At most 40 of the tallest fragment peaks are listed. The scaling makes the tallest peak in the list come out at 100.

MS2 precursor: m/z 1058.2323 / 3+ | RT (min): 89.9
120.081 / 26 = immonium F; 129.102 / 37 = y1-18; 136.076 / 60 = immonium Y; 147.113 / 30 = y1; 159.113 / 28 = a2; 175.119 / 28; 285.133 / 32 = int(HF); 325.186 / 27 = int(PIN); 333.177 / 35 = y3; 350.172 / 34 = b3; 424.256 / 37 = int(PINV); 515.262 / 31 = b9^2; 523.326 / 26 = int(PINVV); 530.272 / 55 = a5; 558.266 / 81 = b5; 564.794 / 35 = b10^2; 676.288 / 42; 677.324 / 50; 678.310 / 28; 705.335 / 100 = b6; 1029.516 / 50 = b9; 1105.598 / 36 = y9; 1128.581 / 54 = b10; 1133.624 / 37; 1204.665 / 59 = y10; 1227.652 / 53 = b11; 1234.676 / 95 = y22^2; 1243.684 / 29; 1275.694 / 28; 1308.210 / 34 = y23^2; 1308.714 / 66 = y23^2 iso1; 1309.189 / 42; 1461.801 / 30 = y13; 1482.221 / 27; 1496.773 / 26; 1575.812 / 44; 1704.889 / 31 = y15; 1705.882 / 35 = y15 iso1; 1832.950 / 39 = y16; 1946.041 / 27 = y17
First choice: SVYAHFPINVVIQENGSLVEIRNFLGEK
Match probability: 90%
Theoretical neutral mass: 3171.6717 Da
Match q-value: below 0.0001
Protein match: Large ribosomal subunit protein uL6 (RPL9, P32969)
Order taken from the database: S1-Y3, A4-H5, P7-N9, E14-N15, G16-L18, E20-L25, G26-E27

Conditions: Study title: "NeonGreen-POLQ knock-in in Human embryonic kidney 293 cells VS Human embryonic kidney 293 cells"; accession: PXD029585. Sample: Homo sapiens. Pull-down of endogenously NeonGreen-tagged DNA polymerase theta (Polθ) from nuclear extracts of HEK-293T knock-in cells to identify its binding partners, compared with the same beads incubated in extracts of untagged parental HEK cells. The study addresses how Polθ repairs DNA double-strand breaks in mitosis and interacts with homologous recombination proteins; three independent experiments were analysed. Conditions of this sample: strain: HEK-293T; material: nuclear extract; extract: mNeonGreen-Trap immunoprecipitation. Digest: trypsin. MS/MS on Orbitrap Exploris 480, fragmentation by HCD.